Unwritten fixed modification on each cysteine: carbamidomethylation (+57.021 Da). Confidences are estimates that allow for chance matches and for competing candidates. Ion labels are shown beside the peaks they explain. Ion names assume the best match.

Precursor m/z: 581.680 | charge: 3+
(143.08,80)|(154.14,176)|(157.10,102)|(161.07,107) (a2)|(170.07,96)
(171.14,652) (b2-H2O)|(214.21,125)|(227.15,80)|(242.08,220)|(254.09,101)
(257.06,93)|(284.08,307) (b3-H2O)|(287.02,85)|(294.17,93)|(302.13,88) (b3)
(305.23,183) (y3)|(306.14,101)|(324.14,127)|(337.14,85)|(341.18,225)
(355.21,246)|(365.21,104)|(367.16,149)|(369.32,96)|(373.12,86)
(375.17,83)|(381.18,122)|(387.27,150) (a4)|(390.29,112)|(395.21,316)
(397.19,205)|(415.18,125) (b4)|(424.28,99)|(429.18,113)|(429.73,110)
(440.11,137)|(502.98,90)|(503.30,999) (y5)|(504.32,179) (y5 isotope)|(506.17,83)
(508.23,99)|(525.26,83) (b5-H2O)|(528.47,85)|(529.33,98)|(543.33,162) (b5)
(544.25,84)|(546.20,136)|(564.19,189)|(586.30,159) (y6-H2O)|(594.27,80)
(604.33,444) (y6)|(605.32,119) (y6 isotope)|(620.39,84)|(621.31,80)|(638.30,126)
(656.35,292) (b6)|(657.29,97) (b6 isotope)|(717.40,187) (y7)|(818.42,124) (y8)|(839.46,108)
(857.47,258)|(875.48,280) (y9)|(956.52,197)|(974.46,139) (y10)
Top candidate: STLLQIIVGTLTPTTGK
Reliability: confident, 99%
Monoisotopic mass: 1742.0190 Da | Protein: ABC transporter related (Tery_1362, Q116A0) | Position in protein: 67-83 | Observed mass: 1742.018 Da | Residues whose order the peaks leave open: S1-L3, P13-T14, T15-K17

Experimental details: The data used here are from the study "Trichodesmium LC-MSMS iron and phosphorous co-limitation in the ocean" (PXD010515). Species sampled: Trichodesmium erythraeum IMS101. The sample: strain: IMS101. Digestion protease: trypsin. Note that the instrument was Orbitrap Fusion. MS2 resolution: low (0.5 m/z tolerance).